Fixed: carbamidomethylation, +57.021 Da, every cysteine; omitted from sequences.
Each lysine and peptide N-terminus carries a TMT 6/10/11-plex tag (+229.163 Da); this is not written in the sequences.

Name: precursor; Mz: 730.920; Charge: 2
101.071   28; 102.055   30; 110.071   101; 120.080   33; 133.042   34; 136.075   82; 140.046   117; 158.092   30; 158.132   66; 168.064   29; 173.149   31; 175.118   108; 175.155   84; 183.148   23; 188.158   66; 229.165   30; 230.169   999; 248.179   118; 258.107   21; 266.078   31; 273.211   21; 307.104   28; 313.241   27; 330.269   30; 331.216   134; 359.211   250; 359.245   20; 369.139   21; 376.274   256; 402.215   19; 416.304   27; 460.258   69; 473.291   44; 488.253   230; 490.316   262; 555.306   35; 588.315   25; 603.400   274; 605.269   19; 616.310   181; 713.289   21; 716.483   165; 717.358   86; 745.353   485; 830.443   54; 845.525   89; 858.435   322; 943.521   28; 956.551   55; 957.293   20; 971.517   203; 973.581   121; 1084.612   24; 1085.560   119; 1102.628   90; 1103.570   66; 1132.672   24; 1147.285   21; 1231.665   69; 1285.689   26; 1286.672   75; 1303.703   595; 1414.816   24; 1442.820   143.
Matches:
1) EEQEILNK - confident
Mods: only the fixed ones
Molecular formula: C58[13C]8H111N13[15N]2O21
Calculated mass: 1459.8288 Da
Intensity explained: 67%
Backbone bonds with an ion: 7 of 7
Source protein: 40S ribosomal protein S8 (NEMVEDRAFT_v1g195152, A7T0C1)
Location: 132-139
Neutral mass: 1459.825 Da
Cleavage: one end was not made by the enzyme
Order not shown by the fragments: none
Annotated peaks: 376.27 (y1 +K), 490.32 (y2 +N), 603.40 (y3 +L), 716.48 (y4 +I), 845.53 (y5 +E), 973.58 (y6 +Q), 1102.63 (y7 +E), 359.21 (b1 +E), 488.25 (b2 +E), 616.31 (b3 +Q), 745.35 (b4 +E), 858.44 (b5 +I), 971.52 (b6 +L), 1085.56 (b7 +N), 359.25 (y1-NH3), 473.29 (y2-NH3), 956.55 (y6-NH3), 1084.61 (y7-H2O), 331.22 (a1), 460.26 (a2), 588.32 (a3), 717.36 (a4), 830.44 (a5), 943.52 (a6), 258.11 (EQ internal), 101.07 (imm(Q)), 102.06 (imm(E)), 230.17 (intact tag)

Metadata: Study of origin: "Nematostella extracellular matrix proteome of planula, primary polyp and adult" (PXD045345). This one is from Nematostella vectensis. Conditions of this sample: material: decellularized mesoglea (extracellular matrix). Proteolysis: trypsin. For these measurements the instrument was Q Exactive.